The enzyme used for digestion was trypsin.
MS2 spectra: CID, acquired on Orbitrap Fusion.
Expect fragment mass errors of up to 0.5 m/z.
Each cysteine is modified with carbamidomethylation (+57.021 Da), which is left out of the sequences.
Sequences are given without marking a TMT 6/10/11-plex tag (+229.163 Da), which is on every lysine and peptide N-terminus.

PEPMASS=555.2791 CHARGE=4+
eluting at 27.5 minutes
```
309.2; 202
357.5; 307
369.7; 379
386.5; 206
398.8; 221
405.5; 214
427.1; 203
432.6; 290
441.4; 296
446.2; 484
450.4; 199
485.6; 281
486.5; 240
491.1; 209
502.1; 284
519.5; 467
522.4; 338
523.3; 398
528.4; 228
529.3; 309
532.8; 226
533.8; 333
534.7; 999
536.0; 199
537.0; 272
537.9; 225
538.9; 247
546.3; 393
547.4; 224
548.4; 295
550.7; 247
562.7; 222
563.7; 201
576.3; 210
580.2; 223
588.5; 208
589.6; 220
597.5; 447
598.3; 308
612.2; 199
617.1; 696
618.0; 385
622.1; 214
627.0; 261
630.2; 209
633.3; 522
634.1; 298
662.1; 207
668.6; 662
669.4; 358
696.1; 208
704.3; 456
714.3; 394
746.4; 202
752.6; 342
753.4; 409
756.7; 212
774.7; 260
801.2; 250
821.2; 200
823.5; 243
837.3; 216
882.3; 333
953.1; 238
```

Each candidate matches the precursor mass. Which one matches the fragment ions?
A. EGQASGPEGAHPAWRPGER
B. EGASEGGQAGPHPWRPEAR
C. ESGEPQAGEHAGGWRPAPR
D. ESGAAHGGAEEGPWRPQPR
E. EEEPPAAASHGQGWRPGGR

Selected: E, EEEPPAAASHGQGWRPGGR. Matched b and y ions per candidate: 2 for A, 1 for B, 4 for C, 4 for D and 17 for E.

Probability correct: 99%
Ions assigned: 446.2 (y13+++), 485.6 (y9++), 534.7 (y16+++), 550.7 (prec-H2O++++), 617.1 (b3), 633.3 (y12++), 668.6 (y13++), 704.3 (y14++), 714.3 (b4), 753.4 (y15++), 801.2 (y16++), 882.3 (b6)